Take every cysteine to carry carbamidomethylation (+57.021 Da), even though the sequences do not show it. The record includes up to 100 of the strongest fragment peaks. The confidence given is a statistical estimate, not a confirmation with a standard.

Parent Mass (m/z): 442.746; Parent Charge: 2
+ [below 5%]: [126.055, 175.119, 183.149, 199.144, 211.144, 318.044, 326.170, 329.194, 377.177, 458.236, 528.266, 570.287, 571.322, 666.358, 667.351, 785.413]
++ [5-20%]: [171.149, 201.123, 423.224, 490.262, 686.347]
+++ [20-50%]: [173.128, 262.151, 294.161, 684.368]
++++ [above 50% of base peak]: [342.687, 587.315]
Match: SLPPLDSR (99%)
Mods: none | Elemental formula: C38H65N11O13 | Calculated mass: 883.4763 Da | From protein: Vacuolar protein sorting-associated protein 37D (VPS37D, Q86XT2) | Location: 213-220 | Order taken from the database: S1-L2
Fragment ions:
mz,ion
342.687,y6 2+
587.315,y5
684.368,y6
262.151,y2
173.128,a2
294.161,y5 2+
423.224,internal PPLD
490.262,y4
201.123,b2
377.177,y3
326.170,internal PLD
183.149,internal LP-CO
175.119,y1
666.358,y6-H2O
570.287,y5-NH3
211.144,internal LP

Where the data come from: The sample was taken from Homo sapiens. The enzyme used for digestion was trypsin. Precursor fragmentation: HCD.